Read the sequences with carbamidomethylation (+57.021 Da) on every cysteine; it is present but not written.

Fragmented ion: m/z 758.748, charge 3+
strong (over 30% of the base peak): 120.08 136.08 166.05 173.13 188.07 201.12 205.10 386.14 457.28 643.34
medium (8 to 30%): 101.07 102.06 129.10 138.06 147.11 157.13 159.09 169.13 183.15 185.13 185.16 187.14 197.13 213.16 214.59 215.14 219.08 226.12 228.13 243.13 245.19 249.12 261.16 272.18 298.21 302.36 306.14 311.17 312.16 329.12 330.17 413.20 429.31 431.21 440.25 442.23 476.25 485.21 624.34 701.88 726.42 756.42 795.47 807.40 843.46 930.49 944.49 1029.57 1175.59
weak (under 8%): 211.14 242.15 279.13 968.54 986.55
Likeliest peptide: TVGTTTVVGVAIGSTSSIGEPVNK, very likely, 90%
Modified residues: none
Molecular formula: C97H168N26O36
Matched intensity: 34%
Backbone bonds with an ion: 10 of 23
Source protein: Porin family protein (JBJ86_06135, A0AAN5PIP3)
Protein's organism: Legionella pneumophila
Measured neutral mass: 2273.222 Da
Specificity: one end was not made by the enzyme
Order not shown by the fragments: T1-V2, G3-A11, G13-T15, G19-E20, P21-V22
Identified fragments: {"imm E": 102.06, "y1-H2O+": 129.10, "y1+": 147.11, "a2+": 173.13, "b2+": 201.12, "internal-GVA": 228.13, "internal-AIG": 242.15, "y2+": 261.16, "internal-PVN": 311.17, "y4-NH3+": 440.25, "b5-H2O+": 442.23, "y4+": 457.28, "y6+": 643.34, "y7+": 756.42, "y8+": 843.46, "y9+": 930.49, "b11-H2O+": 968.54, "b11+": 986.55, "y12+": 1175.59}

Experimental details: The sample material stems from Legionella pneumophila. Cleavage enzyme: trypsin. Mass spectrometer: Q Exactive. Fragmentation method: HCD.